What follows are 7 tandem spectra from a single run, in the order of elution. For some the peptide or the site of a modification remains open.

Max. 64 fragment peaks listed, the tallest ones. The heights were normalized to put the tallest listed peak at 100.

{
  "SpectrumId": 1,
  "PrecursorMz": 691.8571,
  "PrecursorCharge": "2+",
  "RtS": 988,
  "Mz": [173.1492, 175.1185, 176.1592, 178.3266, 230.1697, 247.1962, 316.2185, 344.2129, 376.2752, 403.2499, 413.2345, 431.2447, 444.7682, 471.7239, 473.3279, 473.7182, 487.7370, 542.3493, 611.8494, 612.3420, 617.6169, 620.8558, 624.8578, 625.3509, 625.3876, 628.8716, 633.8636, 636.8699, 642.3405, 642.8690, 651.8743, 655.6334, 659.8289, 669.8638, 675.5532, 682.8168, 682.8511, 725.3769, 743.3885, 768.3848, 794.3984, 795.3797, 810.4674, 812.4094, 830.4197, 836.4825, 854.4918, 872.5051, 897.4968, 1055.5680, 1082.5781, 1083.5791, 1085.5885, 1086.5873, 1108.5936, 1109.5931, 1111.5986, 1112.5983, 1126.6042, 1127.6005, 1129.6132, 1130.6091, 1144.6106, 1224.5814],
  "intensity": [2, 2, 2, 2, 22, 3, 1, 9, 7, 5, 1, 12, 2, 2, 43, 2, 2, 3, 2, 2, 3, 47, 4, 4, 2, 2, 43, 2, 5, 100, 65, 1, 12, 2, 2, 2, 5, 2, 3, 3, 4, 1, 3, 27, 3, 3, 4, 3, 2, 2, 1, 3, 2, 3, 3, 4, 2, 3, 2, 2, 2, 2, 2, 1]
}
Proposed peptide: [TMT6plex]-NSPNTS[Phospho]PK[TMT6plex] 0.99
Bond coverage: 6 of 7
Protein: Calcium-activated potassium channel subunit alpha-1 (Kcnma1, Q08460)
Residues: 723-730
Organism: Mus musculus
Observed mass: 1381.700 Da
Matched peaks: cleaved tag = 230.1697, a1 = 316.2185, b1 = 344.2129, y1 = 376.2752, a2 = 403.2499, b2-H2O = 413.2345, b2 = 431.2447, y2 = 473.3279, y3-H3PO4 = 542.3493, b4 = 642.3405, p-H3PO4^2 = 642.8690, p-H2O^2 = 682.8511, b5-H2O = 725.3769, b5 = 743.3885, b6-H3PO4 = 812.4094, y6-H3PO4 = 854.4918

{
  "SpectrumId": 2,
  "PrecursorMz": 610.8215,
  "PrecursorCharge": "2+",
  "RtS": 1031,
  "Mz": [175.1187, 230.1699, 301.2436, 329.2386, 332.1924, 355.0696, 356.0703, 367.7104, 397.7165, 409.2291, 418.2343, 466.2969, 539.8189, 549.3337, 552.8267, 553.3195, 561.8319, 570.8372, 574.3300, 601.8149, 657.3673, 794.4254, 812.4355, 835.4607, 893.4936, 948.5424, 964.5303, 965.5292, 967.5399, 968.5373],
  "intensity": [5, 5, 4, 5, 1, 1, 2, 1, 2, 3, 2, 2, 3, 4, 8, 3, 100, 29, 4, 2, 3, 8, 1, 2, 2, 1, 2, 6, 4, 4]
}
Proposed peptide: [TMT6plex]-VHT[Phospho]NATIR 0.99
Bond coverage: 4 of 7
Protein: Titin (Ttn, A2ASS6)
Residues: 31180-31187
Organism: Mus musculus
Observed mass: 1219.628 Da
Matched peaks: y1 = 175.1187, cleaved tag = 230.1699, a1 = 301.2436, b1 = 329.2386, b4-H3PO4^2 = 332.1924, b5-H3PO4^2 = 367.7104, y7-H3PO4^2 = 397.7165, b6-H3PO4^2 = 418.2343, b2 = 466.2969, b3-H3PO4 = 549.3337, p-H3PO4^2 = 561.8319, y5 = 574.3300, p-H2O^2 = 601.8149, y6-H3PO4 = 657.3673, y7-H3PO4 = 794.4254, b6-H3PO4 = 835.4607, b7-H3PO4 = 948.5424

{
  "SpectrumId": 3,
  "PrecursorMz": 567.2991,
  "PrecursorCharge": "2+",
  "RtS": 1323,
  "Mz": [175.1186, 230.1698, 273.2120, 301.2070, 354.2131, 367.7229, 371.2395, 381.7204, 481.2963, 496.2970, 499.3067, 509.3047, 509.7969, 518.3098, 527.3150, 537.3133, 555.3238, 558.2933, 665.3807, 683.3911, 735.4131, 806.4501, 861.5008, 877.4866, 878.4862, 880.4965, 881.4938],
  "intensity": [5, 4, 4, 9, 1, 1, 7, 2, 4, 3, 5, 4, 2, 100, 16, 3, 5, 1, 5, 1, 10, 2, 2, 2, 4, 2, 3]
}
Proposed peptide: [TMT6plex]-APTPS[Phospho]PVR 0.55; or [TMT6plex]-APT[Phospho]PSPVR 0.45
These differ only in where the modification sits.
Protein: Titin (Ttn, A2ASS6)
Residues: 297-304
Organism: Mus musculus
Observed mass: 1132.584 Da
Matched peaks under the best match: y1 = 175.1186, cleaved tag = 230.1698, a1 = 273.2120, b1 = 301.2070, y3-NH3 = 354.2131, y3 = 371.2395, b3-H2O = 481.2963, b3 = 499.3067, p-H3PO4^2 = 518.3098, y5-H3PO4 = 537.3133, p-H2O^2 = 558.2933, b5-H3PO4 = 665.3807, y7-H3PO4 = 735.4131, b7-H3PO4 = 861.5008

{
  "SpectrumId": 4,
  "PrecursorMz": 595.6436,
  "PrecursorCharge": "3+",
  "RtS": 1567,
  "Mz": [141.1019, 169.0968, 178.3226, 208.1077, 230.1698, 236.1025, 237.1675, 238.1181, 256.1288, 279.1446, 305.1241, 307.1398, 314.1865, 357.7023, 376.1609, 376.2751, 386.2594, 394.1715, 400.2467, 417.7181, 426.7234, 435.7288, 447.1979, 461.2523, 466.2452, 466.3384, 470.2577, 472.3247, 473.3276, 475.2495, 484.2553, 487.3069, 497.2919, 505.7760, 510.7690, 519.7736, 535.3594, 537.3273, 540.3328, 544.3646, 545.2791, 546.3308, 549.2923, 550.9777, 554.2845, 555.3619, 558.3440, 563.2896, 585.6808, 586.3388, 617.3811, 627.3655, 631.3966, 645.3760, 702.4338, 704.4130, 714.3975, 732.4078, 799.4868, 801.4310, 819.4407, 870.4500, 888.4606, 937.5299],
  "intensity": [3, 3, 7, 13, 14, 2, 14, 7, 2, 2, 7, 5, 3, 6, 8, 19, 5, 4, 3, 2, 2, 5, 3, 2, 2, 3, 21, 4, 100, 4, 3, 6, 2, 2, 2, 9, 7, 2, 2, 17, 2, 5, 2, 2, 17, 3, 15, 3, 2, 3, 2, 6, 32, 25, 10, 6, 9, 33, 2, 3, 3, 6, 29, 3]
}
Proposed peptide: [TMT6plex]-GVTASSSS[Phospho]PASAPK[TMT6plex] 0.95
Bond coverage: 12 of 13
Protein: Neural cell adhesion molecule 1 (Ncam1, P13595)
Residues: 880-893
Organism: Mus musculus
Observed mass: 1783.909 Da
Matched peaks: int PA-CO = 141.1019, int PA = 169.0968, cleaved tag = 230.1698, y2^2 = 237.1675, int PAS-H2O = 238.1181, int PAS = 256.1288, y1 = 376.2751, b2 = 386.2594, y6^2 = 400.2467, y2 = 473.3276, b3 = 487.3069, b4-H2O = 540.3328, y3 = 544.3646, b4 = 558.3440, a5 = 617.3811, b5-H2O = 627.3655, y4 = 631.3966, b5 = 645.3760, y5 = 702.4338, a6 = 704.4130, b6-H2O = 714.3975, b6 = 732.4078, y6 = 799.4868, b7-H2O = 801.4310, b7 = 819.4407, b8-H3PO4 = 888.4606

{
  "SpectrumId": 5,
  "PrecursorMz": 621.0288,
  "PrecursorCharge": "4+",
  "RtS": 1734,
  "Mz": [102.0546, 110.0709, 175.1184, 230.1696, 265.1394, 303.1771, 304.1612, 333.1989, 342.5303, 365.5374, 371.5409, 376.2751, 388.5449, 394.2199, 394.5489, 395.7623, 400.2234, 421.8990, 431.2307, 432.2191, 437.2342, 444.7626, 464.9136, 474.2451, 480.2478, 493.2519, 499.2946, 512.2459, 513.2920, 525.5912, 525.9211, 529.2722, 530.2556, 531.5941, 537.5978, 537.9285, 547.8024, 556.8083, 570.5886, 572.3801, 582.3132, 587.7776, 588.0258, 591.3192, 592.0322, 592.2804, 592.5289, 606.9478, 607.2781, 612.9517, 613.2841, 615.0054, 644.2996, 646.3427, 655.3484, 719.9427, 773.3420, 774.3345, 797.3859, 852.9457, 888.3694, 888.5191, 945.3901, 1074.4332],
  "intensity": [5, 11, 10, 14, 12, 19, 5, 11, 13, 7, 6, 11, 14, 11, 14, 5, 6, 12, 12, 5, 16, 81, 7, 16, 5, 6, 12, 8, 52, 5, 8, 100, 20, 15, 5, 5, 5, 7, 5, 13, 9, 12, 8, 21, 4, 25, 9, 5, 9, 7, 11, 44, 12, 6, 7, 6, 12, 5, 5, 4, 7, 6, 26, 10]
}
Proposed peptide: [TMT6plex]-K[TMT6plex]EGDHSS[Phospho]QEGDEDPEQR 0.60; or [TMT6plex]-K[TMT6plex]EGDHS[Phospho]SQEGDEDPEQR 0.35
These differ only in where the modification sits.
Protein: Histidine-rich calcium-binding protein (Hrc, Q9WVE4)
Residues: 522-538
Organism: Mus musculus
Observed mass: 2480.086 Da
Matched peaks under the best match: imm(E) = 102.0546, imm(H) = 110.0709, y1 = 175.1184, cleaved tag = 230.1696, y4^2 = 265.1394, y2 = 303.1771, b5^3 = 342.5303, b6^3 = 371.5409, y3 = 432.2191, b4^2 = 444.7626, y4-NH3 = 512.2459, b5^2 = 513.2920, y4 = 529.2722, b6-H2O^2 = 547.8024, b6^2 = 556.8083, b7-H3PO4^2 = 591.3192, y5 = 644.2996, b8-H3PO4^2 = 655.3484, y6 = 773.3420, y7 = 888.3694, b4 = 888.5191, y8 = 945.3901, y9 = 1074.4332

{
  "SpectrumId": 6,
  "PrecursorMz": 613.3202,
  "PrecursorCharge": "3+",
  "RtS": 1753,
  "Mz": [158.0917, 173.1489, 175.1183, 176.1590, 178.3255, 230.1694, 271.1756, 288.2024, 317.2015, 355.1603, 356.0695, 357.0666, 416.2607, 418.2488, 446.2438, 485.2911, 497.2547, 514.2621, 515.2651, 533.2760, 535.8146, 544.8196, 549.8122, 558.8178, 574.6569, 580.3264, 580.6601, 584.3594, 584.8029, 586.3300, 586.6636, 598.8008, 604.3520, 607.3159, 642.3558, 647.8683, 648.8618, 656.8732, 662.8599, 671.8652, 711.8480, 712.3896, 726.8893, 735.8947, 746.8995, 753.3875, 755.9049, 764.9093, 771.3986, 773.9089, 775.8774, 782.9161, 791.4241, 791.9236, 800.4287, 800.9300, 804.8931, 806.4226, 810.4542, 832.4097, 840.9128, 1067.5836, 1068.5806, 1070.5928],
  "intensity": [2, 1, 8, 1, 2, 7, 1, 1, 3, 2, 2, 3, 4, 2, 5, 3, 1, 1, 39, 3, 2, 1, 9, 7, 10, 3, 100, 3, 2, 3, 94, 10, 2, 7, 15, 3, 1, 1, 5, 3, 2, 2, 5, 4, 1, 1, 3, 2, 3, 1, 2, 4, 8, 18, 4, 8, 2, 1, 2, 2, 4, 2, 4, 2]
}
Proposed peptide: [TMT6plex]-SES[Phospho]PK[TMT6plex]EPEQLR 0.99
Bond coverage: 7 of 10
Protein: Heterogeneous nuclear ribonucleoprotein A1 (Hnrnpa1, P49312)
Residues: 4-14
Organism: Mus musculus
Observed mass: 1836.939 Da
Matched peaks: y1-NH3 = 158.0917, y1 = 175.1183, cleaved tag = 230.1694, y2-NH3 = 271.1756, y2 = 288.2024, b1 = 317.2015, int PEQ = 355.1603, y3 = 416.2607, a2 = 418.2488, b2 = 446.2438, b5-H3PO4^2 = 485.2911, b3-H3PO4 = 515.2651, b6-H3PO4^2 = 549.8122, p-H3PO4^3 = 580.6601, int PK[TMT6plex]E = 584.3594, b6^2 = 598.8008, y8-H2O^2 = 604.3520, p-H2O^3 = 607.3159, y5 = 642.3558, y9-H3PO4^2 = 647.8683, b8-H3PO4^2 = 662.8599, b8^2 = 711.8480, y10-H3PO4^2 = 712.3896, b9-H3PO4^2 = 726.8893, y6-H2O = 753.3875, y6 = 771.3986, b9^2 = 775.8774, int PK[TMT6plex]EPE = 810.4542

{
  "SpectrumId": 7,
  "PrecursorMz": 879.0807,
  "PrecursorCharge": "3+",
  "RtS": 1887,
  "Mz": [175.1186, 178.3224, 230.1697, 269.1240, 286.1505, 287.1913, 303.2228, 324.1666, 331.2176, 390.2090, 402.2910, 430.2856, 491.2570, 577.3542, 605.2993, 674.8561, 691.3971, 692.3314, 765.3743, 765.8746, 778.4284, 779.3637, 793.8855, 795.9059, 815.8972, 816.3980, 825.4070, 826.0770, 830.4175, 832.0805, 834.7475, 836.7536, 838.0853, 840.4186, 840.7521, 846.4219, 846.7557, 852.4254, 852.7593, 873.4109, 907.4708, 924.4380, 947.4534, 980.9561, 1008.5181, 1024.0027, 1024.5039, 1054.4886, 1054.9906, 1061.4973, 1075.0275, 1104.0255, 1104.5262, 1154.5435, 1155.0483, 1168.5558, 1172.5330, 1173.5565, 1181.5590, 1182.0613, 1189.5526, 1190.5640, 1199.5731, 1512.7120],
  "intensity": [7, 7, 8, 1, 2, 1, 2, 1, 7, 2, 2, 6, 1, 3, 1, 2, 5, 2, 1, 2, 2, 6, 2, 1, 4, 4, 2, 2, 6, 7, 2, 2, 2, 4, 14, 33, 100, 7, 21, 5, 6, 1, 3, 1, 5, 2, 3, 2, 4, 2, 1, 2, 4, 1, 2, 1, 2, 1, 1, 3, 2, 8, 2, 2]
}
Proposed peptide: [TMT6plex]-TVFNSETPSRQNS[Phospho]VSSNTSQR 0.99
Bond coverage: 15 of 20
Protein: Target of Myb1 membrane trafficking protein (Tom1, O88746)
Residues: 168-188
Organism: Mus musculus
Observed mass: 2634.220 Da
Matched peaks: y1 = 175.1186, cleaved tag = 230.1697, y2-NH3 = 286.1505, a1 = 303.2228, b1 = 331.2176, y3 = 390.2090, a2 = 402.2910, b2 = 430.2856, y4 = 491.2570, b3 = 577.3542, y5 = 605.2993, b10^2 = 674.8561, b4 = 691.3971, y6 = 692.3314, y14-H3PO4^2 = 765.3743, y14-H3PO4^2 isotope = 765.8746, b5 = 778.4284, y7 = 779.3637, b12^2 = 795.9059, y15-H3PO4^2 = 815.8972, y15-H3PO4^2 isotope = 816.3980, b13-H3PO4^2 = 830.4175, p-H3PO4^3 = 846.4219, p-NH3^3 = 873.4109, b6 = 907.4708, y9-H3PO4 = 947.4534, y18-H3PO4^2 = 980.9561, b7 = 1008.5181, b17-H3PO4^2 = 1024.0027, b17-H3PO4^2 isotope = 1024.5039, y19-H3PO4^2 = 1054.4886, y19-H3PO4^2 isotope = 1054.9906, y10-H3PO4 = 1061.4973, y20-H3PO4^2 = 1104.0255, y20-H3PO4^2 isotope = 1104.5262, y11-H3PO4 = 1189.5526

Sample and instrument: organism=Mus musculus. Tissue proteins extracted, trypsin digested, TMT 10-plex labeled and pooled; acetyl-lysine immunoaffinity enrichment, then TiO2 phosphopeptide enrichment of flow-through; 2D nanoLC-MS/MS on Dionex UltiMate 3000 with Orbitrap Fusion Lumos, MS2 quantification. Recorded for this sample: strain: C57BL/6J; material: quadriceps muscle; extract: TiO2 phosphopeptide enrichment (acetyl-lysine flow-through); sex: female; mixed groups: young, aged, aged + Corylin, pooled reference. Enzyme used for proteolysis: trypsin. The data come from Orbitrap Fusion Lumos.